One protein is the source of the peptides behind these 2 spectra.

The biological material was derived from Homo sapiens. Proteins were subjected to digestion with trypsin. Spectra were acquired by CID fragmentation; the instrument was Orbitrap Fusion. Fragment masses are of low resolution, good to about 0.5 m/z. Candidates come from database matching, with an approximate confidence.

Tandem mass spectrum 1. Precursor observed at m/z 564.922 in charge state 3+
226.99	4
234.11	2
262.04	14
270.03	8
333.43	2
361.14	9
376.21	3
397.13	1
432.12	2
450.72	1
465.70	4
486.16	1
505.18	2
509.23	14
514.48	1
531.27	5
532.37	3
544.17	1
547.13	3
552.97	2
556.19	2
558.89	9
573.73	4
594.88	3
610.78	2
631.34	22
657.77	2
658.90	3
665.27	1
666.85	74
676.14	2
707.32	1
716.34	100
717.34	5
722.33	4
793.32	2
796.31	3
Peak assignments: 376.21 = y1 | 505.18 = y2 | 722.33 = y4 | 465.70 = y6²⁺ | 509.23 = y7²⁺ | 573.73 = y8²⁺ | 631.34 = y9²⁺ | 666.85 = y10²⁺ | 716.34 = y11²⁺ | 796.31 = y12²⁺ | 262.04 = b2 | 361.14 = b3 | 432.12 = b4 | 547.13 = b5 | 594.88 = b11²⁺ | 558.89 = p-H2O³⁺
Assignment: TC[+57.0215]VADESHAGC[+57.0215]EK[+229.1629] (prob. 0.99)

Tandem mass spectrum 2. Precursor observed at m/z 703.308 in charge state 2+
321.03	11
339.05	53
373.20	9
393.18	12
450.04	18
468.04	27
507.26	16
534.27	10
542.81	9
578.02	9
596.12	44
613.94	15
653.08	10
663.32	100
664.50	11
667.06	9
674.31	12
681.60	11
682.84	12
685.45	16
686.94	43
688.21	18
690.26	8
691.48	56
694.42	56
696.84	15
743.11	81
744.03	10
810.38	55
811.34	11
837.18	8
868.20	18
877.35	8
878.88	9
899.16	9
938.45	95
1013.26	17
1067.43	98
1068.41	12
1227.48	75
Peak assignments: 339.05 = y2 | 468.04 = y3 | 596.12 = y4 | 743.11 = y5 | 899.16 = y7 | 1013.26 = y8 | 393.18 = b1 | 507.26 = b2 | 663.32 = b4 | 810.38 = b5 | 938.45 = b6 | 1067.43 = b7 | 1227.48 = b8 | 321.03 = y2-H2O | 450.04 = y3-H2O | 578.02 = y4-H2O | 694.42 = p-H2O²⁺ | 664.50 = b4 13C | 744.03 = y5 13C | 811.34 = b5 13C | 1068.41 = b7 13C
Assignment: [+229.1629]-YNGVFQEC[+57.0215]C[+57.0215] (prob. 0.99)

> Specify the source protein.
Albumin (ALB, P02769, Bos taurus).

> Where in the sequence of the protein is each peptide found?
TCVADESHAGCEK (76-88), YNGVFQECC (184-192).

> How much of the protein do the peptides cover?
Sequence coverage is 4% (22 of 607 residues).